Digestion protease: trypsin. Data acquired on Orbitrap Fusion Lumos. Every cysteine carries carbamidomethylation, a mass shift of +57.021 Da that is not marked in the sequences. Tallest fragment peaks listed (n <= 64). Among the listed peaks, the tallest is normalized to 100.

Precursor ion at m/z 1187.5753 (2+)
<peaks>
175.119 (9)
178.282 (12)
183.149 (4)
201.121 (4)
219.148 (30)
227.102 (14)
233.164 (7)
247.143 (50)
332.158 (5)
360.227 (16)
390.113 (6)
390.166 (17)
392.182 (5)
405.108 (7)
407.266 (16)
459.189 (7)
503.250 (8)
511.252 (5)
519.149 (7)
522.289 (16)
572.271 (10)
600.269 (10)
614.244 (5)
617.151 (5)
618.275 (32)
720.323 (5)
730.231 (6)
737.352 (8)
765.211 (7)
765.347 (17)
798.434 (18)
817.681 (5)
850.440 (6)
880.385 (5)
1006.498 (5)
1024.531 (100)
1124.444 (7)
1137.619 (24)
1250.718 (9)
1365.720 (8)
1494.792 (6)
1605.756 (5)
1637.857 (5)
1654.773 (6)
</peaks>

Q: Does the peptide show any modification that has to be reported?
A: Yes: deamidation on N16.

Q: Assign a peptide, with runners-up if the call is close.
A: VFIMDNCEDLIPEYLN(deam)FIK
Estimated probability: 0.99

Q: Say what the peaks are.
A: a2 at 219.15, int PE at 227.10, b2 at 247.14, b3 at 360.23, int PEY at 390.17, int YLN(deam) at 392.18, int CED at 405.11, y3 at 407.27, int IPEY at 503.25, int DNCE at 519.15, y4 at 522.29, int PEYLN(deam) at 618.28, int PEYLN(deam)F at 765.35, y6 at 798.43, b7 at 880.39, y8 at 1024.53, b9 at 1124.44, y9 at 1137.62, y10 at 1250.72, y11 at 1365.72, y12 at 1494.79, y13 at 1654.77

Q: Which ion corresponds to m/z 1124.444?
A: At m/z 1124.444: b9, corresponding to the first 9 residues (VFIMDNCED), charge 1+.

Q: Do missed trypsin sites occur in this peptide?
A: None were missed.